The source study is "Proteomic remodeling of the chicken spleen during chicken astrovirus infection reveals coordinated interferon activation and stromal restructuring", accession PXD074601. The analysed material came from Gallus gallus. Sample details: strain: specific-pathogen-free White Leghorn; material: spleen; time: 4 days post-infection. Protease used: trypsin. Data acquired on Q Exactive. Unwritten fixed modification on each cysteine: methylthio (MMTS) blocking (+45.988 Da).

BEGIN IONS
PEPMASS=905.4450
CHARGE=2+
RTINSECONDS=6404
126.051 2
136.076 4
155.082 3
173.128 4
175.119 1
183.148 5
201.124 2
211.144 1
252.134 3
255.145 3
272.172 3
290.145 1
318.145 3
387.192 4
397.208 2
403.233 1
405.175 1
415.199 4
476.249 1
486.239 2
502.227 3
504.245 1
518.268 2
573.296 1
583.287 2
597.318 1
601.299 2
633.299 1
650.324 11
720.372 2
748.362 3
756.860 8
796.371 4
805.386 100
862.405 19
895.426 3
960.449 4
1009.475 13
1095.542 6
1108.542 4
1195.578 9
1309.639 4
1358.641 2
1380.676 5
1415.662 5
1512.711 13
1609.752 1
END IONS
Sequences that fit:
1) SLPPGYSVFPDYTNPR | 0.99
Modified residues: none | Elemental formula: C84H120N20O25 | Theoretical neutral mass: 1808.8733 Da | Error: +1.2 ppm | Share of listed intensity explained: 82% | Backbone bonds with an ion: 11 of 15 | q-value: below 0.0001 | Taxon: Gallus gallus
Labelled peaks: y14²⁺ = 805.39; y7 = 862.41; y8 = 1009.48; y13 = 1512.71; y5 = 650.32; y10 = 1195.58; y13²⁺ = 756.86; y12 = 1415.66; internal-LP-CO = 183.15; internal-PPGY = 415.20; y9 = 1108.54; a2 = 173.13; imm(Y) = 136.08; internal-PGY = 318.15; internal-PG = 155.08; internal-PPGYS = 502.23; y2-NH3 = 255.15; internal-PPG = 252.13; y2 = 272.17; b2 = 201.12; y11 = 1358.64; internal-PPGYSV = 601.30; internal-PGYS = 405.18; y5-NH3 = 633.30; y14 = 1609.75; internal-LP = 211.14; internal-PGYSV = 504.25; y1 = 175.12